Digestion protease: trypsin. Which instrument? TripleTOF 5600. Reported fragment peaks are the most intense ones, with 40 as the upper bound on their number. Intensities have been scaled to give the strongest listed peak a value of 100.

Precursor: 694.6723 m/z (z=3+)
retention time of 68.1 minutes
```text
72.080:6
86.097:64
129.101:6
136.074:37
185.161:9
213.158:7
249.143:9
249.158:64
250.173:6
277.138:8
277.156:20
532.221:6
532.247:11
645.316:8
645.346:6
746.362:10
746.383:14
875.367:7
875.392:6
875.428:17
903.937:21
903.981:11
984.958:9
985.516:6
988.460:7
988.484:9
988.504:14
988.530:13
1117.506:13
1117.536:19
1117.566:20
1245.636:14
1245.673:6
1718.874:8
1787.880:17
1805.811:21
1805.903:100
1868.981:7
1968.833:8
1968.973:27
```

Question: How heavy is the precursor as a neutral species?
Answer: 2080.995 Da, obtained as 3 × (m/z − 1.00728).

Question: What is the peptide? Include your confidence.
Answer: IYSGTDSLKELETLNNER
Assignment confidence: 99%
Close rivals: n/a

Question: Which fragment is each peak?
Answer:
m/z 532.247: y4
m/z 645.346: y5
m/z 746.383: y6
m/z 875.428: y7
m/z 988.504: y8
m/z 1117.536: y9
m/z 1245.636: y10
m/z 1718.874: y15
m/z 1805.903: y16
m/z 1968.973: y17
m/z 984.958: y17 2+
m/z 277.156: b2
m/z 1787.880: y16-H2O
m/z 249.158: a2
m/z 86.097: immonium L/I
m/z 136.074: immonium Y